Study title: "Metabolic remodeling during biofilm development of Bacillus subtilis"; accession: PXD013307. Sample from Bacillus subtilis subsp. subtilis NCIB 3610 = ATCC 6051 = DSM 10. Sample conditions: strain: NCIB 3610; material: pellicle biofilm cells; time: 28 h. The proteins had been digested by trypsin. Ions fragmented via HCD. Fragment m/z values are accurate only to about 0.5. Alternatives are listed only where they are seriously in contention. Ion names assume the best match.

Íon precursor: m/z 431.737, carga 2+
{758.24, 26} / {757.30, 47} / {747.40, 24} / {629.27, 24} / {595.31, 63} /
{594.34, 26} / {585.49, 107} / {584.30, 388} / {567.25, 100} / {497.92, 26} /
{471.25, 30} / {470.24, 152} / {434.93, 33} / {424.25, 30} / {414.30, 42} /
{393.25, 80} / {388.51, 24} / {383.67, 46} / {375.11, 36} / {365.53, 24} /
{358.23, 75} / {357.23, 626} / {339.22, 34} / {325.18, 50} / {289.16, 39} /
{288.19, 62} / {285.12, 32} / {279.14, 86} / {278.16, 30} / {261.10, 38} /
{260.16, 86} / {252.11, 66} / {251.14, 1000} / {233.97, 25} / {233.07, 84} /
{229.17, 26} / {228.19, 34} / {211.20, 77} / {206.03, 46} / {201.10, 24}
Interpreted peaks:
- a2+, 251.14
- y2+, 260.16
- b2+, 279.14
- y3-H2O+, 339.22
- y3+, 357.23
- y3+ isotope, 358.23
- b3-H2O+, 375.11
- b3+, 393.25
- y4+, 470.24
- y4+ isotope, 471.25
- y5-NH3+, 567.25
- y5+, 584.30
- y5+ isotope, 585.49
- y6+, 747.40
Sequences that fit:
#1 DYNLPLK 99%
Formula: C40H63N9O12
Bonds covered: 5 of 6
Source protein: Uncharacterized protein YjdB (yjdB, O31643)
Protein's organism: Bacillus subtilis
Observed mass: 861.459 Da
Peptide ends: one end was not made by the enzyme
Order taken from the database: L6-K7